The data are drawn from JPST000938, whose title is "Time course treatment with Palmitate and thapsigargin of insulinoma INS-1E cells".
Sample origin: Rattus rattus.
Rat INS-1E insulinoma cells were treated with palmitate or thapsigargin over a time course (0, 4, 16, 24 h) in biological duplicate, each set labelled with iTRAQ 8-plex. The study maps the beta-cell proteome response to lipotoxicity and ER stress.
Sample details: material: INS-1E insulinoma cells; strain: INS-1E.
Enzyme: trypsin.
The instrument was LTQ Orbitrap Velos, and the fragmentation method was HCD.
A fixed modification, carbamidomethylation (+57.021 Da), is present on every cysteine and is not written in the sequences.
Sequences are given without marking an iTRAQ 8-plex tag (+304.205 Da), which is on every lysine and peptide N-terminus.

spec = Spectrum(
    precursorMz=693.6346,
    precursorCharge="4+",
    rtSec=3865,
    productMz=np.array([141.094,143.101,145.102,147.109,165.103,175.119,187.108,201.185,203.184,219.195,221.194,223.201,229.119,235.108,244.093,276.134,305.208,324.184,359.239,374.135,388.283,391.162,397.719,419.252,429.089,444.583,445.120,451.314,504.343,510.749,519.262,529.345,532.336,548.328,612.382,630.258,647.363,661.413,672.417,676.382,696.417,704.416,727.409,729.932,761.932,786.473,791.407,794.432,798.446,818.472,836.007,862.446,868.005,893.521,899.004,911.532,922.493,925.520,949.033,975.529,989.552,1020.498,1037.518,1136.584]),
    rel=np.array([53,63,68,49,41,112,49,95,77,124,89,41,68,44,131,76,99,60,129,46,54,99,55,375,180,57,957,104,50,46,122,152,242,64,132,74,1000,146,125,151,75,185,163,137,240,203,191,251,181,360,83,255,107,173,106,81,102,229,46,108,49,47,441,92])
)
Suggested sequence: NLDFQDVLDKLADM[+15.9949]GIAIR (prob. 0.99)
PTMs: oxidation on M14
Elemental formula: C108[13C]14H203N31[15N]2O37S
Error: -2.0 ppm
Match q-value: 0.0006
From protein: RNA-splicing ligase RtcB homolog (Rtcb, Q6AYT3)
Location: 442-460
Observed mass: 2770.509 Da
Peaks accounted for: 175.119 is y1, 359.239 is y3, 529.345 is y5, 676.382 is y6, 791.407 is y7, 862.446 is y8, 975.529 is y9, 704.416 is y10(2+), 761.932 is y11(2+), 818.472 is y12(2+), 868.005 is y13(2+), 925.520 is y14(2+), 989.552 is y15(2+), 419.252 is b1, 532.336 is b2, 647.363 is b3, 794.432 is b4, 922.493 is b5, 1037.518 is b6, 1136.584 is b7, 899.004 is b10(2+), 612.382 is y6-CH4SO, 727.409 is y7-CH4SO, 798.446 is y8-CH4SO, 911.532 is y9-CH4SO, 672.417 is y10-CH4SO(2+), 729.932 is y11-CH4SO(2+), 786.473 is y12-CH4SO(2+), 836.007 is y13-CH4SO(2+), 893.521 is y14-CH4SO(2+), 1020.498 is b6-NH3, 504.343 is a2, 229.119 is internal LD, 244.093 is internal QD, 276.134 is internal FQ, 391.162 is internal DFQ, 548.328 is internal DK, 661.413 is internal LDK, 305.208 is intact tag